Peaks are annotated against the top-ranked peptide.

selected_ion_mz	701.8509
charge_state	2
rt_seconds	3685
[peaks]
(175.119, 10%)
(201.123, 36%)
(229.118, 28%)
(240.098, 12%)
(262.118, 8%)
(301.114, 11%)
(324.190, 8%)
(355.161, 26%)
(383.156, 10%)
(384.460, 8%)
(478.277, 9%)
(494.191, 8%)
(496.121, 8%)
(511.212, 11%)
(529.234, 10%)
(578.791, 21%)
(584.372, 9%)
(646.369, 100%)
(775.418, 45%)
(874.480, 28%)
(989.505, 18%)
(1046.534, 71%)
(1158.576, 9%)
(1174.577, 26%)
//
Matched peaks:
646.37	y6
1046.53	y10
775.42	y7
201.12	a2
229.12	b2
874.48	y8
355.16	internal-EPAG
1174.58	y11
578.79	y11-H2O^2
989.51	y9
511.21	b5-H2O
301.11	internal-QGD
529.23	b5
175.12	y1
478.28	y4
Assignment: VEQGDVEPAGFVR - confident
Molecular formula: C61H95N17O21
Calculated monoisotopic mass: 1401.6888 Da
Precursor error: -1.1 ppm
Backbone bonds with an ion: 8 of 12
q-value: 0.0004
Organism: Hypsibius exemplaris
Precursor neutral mass: 1401.687 Da
Order taken from the database: V1-E2, P8-A9, G10-V12

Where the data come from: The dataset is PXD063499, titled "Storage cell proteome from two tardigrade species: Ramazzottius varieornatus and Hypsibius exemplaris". Species listed for the study: Ramazzottius varieornatus and Hypsibius exemplaris. The sample: material: storage cells; treatment: starved 48 h. The protease here was trypsin. Instrument and fragmentation method: Orbitrap Exploris 480, HCD.